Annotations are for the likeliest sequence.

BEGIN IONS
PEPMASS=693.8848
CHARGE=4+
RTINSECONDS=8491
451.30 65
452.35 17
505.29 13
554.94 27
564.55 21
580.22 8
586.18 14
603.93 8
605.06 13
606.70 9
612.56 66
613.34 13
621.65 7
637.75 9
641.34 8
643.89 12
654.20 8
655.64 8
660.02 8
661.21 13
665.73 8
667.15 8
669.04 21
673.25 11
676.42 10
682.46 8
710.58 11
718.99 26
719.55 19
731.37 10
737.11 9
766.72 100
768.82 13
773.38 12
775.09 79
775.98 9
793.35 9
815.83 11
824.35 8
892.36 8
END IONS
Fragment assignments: 451.30: y(1) | 564.55: y(2) | 612.56: y(8)++ | 669.04: y(9)++ | 718.99: b(10)++ | 766.72: b(11)-H2O++ | 452.35: y(1) isotope
Top hit: (tmtpro)-EFPFALVVQTLPGTC(cam)EDLK(tmtpro) [good, 90%]
Modifications: a TMTpro tag on the N-terminus, carbamidomethylation on C15 and a TMTpro tag on K19 | Formula: C115[13C]14H204N24[15N]4O36S | Monoisotopic mass: 2771.5065 Da | Error: +1.3 ppm | Share of listed intensity explained: 43% | Bonds covered: 4 of 18 | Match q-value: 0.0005 | Protein: Alpha-2-macroglobulin-P (A2m, Q6GQT1) | Taxon: Mus musculus | Measured neutral mass: 2771.510 Da

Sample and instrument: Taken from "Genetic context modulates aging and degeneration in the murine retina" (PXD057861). Sample source (organism): Mus musculus. Proteomics part of a multi-omics study of retinal aging across nine genetically diverse mouse strains (C57BL/6J, 129S1/SvImJ, NZO/HlLtJ, WSB/EiJ, CAST/EiJ, PWK/PhJ, NOD/ShiLtJ, A/J, BALB/cJ) at 4, 12 and 18+ months in both sexes. Retinal samples were randomized into TMTpro 16-plex multiplexes with a pooled carrier channel, so each run mixes strains and ages. Recorded for this sample: material: retina; mixed conditions: nine mouse strains at 4, 12 and 18 months, both sexes, plus pooled carrier channel. Digestion was done with trypsin. Instrument used: Orbitrap Eclipse. Fragmentation used: CID. MS2 resolution: low (0.5 m/z tolerance).